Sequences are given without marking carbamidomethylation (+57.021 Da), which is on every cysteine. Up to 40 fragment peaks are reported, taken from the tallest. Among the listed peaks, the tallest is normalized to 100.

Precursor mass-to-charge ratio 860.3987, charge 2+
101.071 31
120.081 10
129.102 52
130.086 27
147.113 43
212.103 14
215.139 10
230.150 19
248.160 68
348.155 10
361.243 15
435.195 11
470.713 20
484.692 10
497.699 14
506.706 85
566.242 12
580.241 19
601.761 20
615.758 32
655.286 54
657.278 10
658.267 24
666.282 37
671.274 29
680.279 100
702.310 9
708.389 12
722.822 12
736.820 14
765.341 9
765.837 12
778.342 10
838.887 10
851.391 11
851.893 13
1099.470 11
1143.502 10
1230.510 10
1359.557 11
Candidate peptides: {"LSQTFPNADFAEITK with a calcium ion in place of two protons (+37.947 Da) (unlocalised)": "possible, 40%", "other": "possible, 60%"}
Marked peaks: 101.071 (immonium Q) | 120.081 (immonium F) | 129.102 (y1-H2O) | 130.086 (y1-NH3) | 147.113 (y1) | 230.150 (y2-H2O) | 248.160 (y2) | 348.155 (FAE internal) | 361.243 (y3) | 708.389 (y6) | 851.391 (prec-H2O²⁺) | 851.893 (prec-NH3²⁺) | 1143.502 (y10) | 1230.510 (b11) | 1359.557 (b12)

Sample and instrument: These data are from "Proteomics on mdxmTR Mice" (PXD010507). Sample organism: Mus musculus. Experimental condition: strain: mdxmTR; material: skeletal muscle. The peptides come from proteins digested with trypsin. The mass spectrometer used for acquisition was Q Exactive.